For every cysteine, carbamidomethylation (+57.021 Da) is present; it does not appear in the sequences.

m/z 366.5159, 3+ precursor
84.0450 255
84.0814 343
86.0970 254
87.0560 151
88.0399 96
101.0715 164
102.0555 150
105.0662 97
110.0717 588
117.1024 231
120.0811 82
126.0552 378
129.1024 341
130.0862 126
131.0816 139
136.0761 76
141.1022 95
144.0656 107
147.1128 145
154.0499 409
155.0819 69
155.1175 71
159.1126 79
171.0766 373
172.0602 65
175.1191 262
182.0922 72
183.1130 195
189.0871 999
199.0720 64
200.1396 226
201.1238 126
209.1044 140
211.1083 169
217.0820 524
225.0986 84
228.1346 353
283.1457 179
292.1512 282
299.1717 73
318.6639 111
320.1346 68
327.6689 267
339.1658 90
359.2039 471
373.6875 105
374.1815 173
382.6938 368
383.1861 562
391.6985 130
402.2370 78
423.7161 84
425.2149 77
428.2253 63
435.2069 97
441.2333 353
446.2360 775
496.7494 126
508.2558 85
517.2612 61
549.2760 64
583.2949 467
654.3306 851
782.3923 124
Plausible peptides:
- SEVQAHSPSR: very high
Modifications: none; Molecular formula: C44H72N16O17; Precursor mass error: -0.2 ppm; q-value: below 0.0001; Precursor neutral mass: 1096.526 Da
Peaks accounted for:
  189.0871 a2
  654.3306 y6
  446.2360 y4
  110.0717 H immonium
  383.1861 y7-NH3^2+
  217.0820 b2
  359.2039 y3
  583.2949 y5
  382.6938 y7-H2O^2+
  228.1346 int(VQ)
  441.2333 y8^2+
  292.1512 y5^2+
  327.6689 y6^2+
  175.1191 y1
  84.0450 E-H2O immonium
  200.1396 int(VQ-CO)
  283.1457 y5-H2O^2+
  101.0715 Q immonium
  102.0555 E immonium
  209.1044 int(AH)
  391.6985 y7^2+
  496.7494 y9-H2O^2+
  782.3923 y7
  318.6639 y6-H2O^2+
  225.0986 int(HS)
  299.1717 int(VQA)
  199.0720 b2-H2O
  428.2253 y4-H2O

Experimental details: Origin (species): Mus musculus. Sample conditions: material: whole brain; genotype: microglia-specific Grb2 knockout (Cx3cr1-Cre Grb2 fl/fl); health: hydrocephalus. The digestion used trypsin. How were the spectra acquired? On Q Exactive Plus, using HCD.